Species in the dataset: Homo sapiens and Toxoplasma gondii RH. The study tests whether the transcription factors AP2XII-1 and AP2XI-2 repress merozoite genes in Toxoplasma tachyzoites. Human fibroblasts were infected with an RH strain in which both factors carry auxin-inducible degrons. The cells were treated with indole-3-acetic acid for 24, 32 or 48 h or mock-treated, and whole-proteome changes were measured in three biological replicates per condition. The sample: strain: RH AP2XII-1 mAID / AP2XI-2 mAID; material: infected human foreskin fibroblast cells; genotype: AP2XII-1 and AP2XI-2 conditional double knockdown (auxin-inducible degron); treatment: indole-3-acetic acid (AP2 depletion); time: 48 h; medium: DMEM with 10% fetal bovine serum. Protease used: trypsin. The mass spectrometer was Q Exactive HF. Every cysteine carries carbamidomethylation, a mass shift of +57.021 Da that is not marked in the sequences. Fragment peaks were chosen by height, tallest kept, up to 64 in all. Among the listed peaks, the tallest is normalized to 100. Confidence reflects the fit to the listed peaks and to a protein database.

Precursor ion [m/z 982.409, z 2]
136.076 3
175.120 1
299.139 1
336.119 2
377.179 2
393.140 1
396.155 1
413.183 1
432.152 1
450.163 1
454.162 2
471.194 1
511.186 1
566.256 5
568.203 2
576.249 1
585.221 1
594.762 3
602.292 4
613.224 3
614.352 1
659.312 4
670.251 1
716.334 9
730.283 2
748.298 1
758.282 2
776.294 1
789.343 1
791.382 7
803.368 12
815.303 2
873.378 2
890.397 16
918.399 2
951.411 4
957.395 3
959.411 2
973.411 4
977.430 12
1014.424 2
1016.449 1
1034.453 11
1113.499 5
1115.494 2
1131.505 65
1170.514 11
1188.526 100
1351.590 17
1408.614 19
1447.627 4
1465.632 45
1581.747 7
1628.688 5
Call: GDYYGGYGPGSSSGGPQSDR
Confidence: confident
Competing matches: -
Elemental formula: C82H114N24O33
Monoisotopic mass: 1962.7980 Da
Backbone bonds with an ion: 15 of 19
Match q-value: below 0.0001
Taxon: Toxoplasma gondii
Explained peaks: 136.08: imm. Y, 175.12: y1, 336.12: b3, 377.18: y3, 566.26: y12^2+, 594.76: y13^2+, 602.29: y5, 613.22: b6, 659.31: y6, 716.33: y7, 748.30: a7, 758.28: b7-H2O, 776.29: b7, 803.37: y8, 815.30: b8-H2O, 873.38: y9-NH3, 890.40: y9, 959.41: y10-H2O, 973.41: precursor-H2O^2+, 977.43: y10, 1016.45: y11-H2O, 1034.45: y11, 1113.50: y12-H2O, 1131.51: y12, 1170.51: y13-H2O, 1188.53: y13, 1351.59: y14, 1408.61: y15, 1447.63: y16-H2O, 1465.63: y16, 1628.69: y17